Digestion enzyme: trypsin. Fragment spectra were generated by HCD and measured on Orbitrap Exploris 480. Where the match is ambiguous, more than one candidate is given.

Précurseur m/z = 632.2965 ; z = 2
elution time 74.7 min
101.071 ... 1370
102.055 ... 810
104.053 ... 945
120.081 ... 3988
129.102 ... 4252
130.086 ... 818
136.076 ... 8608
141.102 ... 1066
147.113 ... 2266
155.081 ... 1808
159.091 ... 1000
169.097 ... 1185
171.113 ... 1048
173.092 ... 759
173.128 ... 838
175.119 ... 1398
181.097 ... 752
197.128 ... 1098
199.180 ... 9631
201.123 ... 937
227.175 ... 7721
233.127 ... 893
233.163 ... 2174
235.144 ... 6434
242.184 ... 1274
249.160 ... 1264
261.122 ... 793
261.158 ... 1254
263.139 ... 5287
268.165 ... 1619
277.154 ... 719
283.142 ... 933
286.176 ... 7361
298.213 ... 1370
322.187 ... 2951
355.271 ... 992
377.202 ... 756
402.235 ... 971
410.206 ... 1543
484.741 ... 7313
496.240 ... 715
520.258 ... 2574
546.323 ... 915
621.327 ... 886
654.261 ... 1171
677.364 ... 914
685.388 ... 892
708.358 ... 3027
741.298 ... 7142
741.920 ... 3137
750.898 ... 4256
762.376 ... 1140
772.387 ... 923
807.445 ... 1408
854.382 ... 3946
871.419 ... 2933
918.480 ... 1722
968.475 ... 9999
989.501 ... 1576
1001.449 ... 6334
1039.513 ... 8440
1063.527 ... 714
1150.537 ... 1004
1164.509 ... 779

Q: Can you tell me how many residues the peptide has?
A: Peptide length = 10 residues.

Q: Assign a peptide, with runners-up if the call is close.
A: VYFISC(+57.02)GDFR
Estimated confidence: high
Other contenders: none in contention

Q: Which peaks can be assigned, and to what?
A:
136.08: immonium Y
741.30: y_6
235.14: a_2
1001.45: y_8
263.14: b_2
120.08: immonium F
854.38: y_7
322.19: y_2
410.21: b_3
175.12: y_1
654.26: y_5
1164.51: y_9